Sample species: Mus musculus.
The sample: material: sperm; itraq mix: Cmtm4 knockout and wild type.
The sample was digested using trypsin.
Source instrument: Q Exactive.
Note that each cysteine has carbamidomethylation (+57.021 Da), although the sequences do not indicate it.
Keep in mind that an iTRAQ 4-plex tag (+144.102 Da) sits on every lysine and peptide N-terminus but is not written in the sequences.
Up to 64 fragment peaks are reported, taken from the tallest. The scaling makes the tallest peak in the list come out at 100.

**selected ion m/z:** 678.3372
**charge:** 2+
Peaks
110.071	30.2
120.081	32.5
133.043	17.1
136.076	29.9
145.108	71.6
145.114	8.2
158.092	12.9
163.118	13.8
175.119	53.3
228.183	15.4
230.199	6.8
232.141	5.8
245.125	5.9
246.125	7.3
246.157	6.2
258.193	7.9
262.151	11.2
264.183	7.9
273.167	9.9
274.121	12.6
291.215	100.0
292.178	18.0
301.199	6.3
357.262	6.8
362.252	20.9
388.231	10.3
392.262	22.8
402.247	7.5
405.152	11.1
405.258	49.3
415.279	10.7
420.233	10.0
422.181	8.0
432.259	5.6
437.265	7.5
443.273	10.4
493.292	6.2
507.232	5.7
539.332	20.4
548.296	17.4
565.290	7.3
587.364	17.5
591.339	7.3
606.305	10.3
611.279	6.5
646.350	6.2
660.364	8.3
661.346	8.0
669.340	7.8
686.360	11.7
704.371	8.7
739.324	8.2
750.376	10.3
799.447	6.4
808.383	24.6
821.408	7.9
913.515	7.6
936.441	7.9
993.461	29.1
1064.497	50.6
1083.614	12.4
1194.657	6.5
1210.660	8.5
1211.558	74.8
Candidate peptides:
1. FAGQMAALCSR	99%
Monoisotopic mass: 1354.6608 Da
Precursor mass error: -0.7 ppm
Explained intensity: 41%
Bonds covered: 9 of 10
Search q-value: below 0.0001
Neutral mass: 1354.660 Da
Order taken from the database: M5-A6
Assigned peaks: 120.081 F immonium, 133.043 C(cam) immonium, 145.108 whole tag, 158.092 y1-NH3, 175.119 y1, 245.125 y2-NH3, 262.151 y2, 264.183 a1, 274.121 int MAA, 292.178 b1, 405.152 y3-NH3, 420.233 b3, 422.181 y3, 548.296 b4, 606.305 y5, 669.340 parent-H2O^2+, 750.376 b6, 808.383 y7, 821.408 b7, 936.441 y8, 993.461 y9, 1064.497 y10